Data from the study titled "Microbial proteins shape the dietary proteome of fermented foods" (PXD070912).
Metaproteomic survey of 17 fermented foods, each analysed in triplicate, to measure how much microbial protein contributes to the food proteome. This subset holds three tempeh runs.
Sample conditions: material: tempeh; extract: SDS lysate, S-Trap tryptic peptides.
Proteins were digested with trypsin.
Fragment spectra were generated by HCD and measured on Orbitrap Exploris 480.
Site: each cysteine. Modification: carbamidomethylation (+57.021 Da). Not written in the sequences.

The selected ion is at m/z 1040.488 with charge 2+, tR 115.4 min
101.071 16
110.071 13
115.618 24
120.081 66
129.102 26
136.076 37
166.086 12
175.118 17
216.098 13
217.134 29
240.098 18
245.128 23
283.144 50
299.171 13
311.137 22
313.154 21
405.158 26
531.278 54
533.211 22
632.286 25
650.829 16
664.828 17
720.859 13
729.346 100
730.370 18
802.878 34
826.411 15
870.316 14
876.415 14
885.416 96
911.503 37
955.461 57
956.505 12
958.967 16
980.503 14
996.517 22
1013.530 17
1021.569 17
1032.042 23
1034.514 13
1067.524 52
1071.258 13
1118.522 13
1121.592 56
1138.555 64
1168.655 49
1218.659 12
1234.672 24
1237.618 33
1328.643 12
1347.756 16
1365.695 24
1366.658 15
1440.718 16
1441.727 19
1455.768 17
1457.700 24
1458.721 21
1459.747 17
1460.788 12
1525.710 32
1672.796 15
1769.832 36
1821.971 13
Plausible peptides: {"YFPFCQVASRDGPLEFF": 0.99}
Calculated mass: 2078.9560 Da; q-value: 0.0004; Observed mass: 2078.961 Da; Termini: one end was not made by the enzyme; Order not shown by the fragments: F4-C5, R10-P13, L14-E15
Identified fragments:
101.071 16 Q immonium
110.071 13 ?
115.618 24 ?
120.081 66 F immonium
129.102 26 ?
136.076 37 Y immonium
166.086 12 y1
175.118 17 ?
216.098 13 ?
217.134 29 ?
240.098 18 ?
245.128 23 ?
283.144 50 a2
299.171 13 QVA internal
311.137 22 b2
313.154 21 y2
405.158 26 PFC internal
531.278 54 ?
533.211 22 ?
632.286 25 PFCQV internal
650.829 16 ?
664.828 17 ?
720.859 13 ?
729.346 100 ?
730.370 18 ?
802.878 34 ?
826.411 15 ?
870.316 14 ?
876.415 14 y15-H2O++
885.416 96 y15++
911.503 37 ?
955.461 57 ?
956.505 12 ?
958.967 16 y16++
980.503 14 y8
996.517 22 ?
1013.530 17 ?
1021.569 17 ?
1032.042 23 ?
1034.514 13 ?
1067.524 52 y9
1071.258 13 ?
1118.522 13 ?
1121.592 56 ?
1138.555 64 y10
1168.655 49 ?
1218.659 12 ?
1234.672 24 ?
1237.618 33 y11
1328.643 12 ?
1347.756 16 ?
1365.695 24 y12
1366.658 15 ?
1440.718 16 ?
1441.727 19 ?
1455.768 17 ?
1457.700 24 ?
1458.721 21 ?
1459.747 17 ?
1460.788 12 ?
1525.710 32 b13
1672.796 15 y14
1769.832 36 y15
1821.971 13 ?